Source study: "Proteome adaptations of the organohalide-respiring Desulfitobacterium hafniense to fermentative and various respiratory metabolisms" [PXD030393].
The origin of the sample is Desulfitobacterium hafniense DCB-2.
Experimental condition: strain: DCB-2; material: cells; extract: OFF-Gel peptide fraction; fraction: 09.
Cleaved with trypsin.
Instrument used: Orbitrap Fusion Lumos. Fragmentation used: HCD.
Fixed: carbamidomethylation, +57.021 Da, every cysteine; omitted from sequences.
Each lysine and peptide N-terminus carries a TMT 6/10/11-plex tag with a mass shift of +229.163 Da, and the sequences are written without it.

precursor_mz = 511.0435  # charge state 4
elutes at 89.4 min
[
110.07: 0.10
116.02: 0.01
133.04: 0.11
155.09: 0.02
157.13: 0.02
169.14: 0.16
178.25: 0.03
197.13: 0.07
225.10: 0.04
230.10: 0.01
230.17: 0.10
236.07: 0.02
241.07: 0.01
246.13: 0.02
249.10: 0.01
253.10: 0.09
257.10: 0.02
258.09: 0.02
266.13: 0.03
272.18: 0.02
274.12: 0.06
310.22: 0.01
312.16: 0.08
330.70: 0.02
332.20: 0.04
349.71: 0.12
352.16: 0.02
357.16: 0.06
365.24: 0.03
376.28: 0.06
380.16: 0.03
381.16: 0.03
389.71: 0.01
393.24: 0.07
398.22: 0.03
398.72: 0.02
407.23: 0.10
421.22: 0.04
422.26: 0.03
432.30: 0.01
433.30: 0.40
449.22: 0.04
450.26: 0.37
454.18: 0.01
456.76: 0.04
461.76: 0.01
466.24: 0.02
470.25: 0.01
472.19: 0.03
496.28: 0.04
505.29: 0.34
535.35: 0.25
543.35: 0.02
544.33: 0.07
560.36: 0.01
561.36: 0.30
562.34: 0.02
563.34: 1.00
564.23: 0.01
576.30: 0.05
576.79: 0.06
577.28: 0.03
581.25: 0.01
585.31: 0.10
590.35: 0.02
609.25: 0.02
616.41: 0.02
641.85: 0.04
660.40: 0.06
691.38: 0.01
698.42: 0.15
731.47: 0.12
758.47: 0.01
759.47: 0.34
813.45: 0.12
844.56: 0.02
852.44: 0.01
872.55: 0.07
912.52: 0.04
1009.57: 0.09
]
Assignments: 376.28 y1 +K, 433.30 y2 +G, 561.36 y3 +Q, 698.42 y4 +H, 349.71 y4++, 813.45 y5 +D, 407.23 y5++, 912.52 y6 +V, 456.76 y6++, 1009.57 y7 +P, 505.29 y7++, 585.31 y8++ +C, 641.85 y9++ +L, 691.38 y10++ +V, 393.24 b1 +Y, 450.26 b2 +G, 563.34 b3 +L, 660.40 b4 +P, 759.47 b5 +V, 872.55 b6 +L, 543.35 y3-H2O, 544.33 y3-NH3, 398.22 y5-H2O++, 398.72 y5-NH3++, 496.28 y7-H2O++, 576.30 y8-H2O++, 576.79 y8-NH3++, 365.24 a1, 422.26 a2, 535.35 a3, 731.47 a5, 844.56 a6, 169.14 int PV-CO, 197.13 int PV, 225.10 int DH-CO, 230.10 int CP-CO, 246.13 int LC-CO, 253.10 int DH, 258.09 int CP, 266.13 int HQ, 274.12 int LC, 310.22 int LPV, 312.16 int PVD, 352.16 int VDH, 357.16 int CPV, 381.16 int DHQ, 449.22 int PVDH, 470.25 int PVLC, 472.19 int CPVD, 577.28 int PVDHQ, 110.07 Imm-H, 133.04 Imm-C(cam), 230.17 whole tag
Shortlist: {"YGLPVLCPVDHQGK": 0.99}
Modifications: only the fixed ones | Precursor mass error: +10.6 ppm | Explained intensity: 92% | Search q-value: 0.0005 | Protein's organism: Desulfitobacterium hafniense | Precursor neutral mass: 2040.145 Da | Order not fixed by the main ion series: none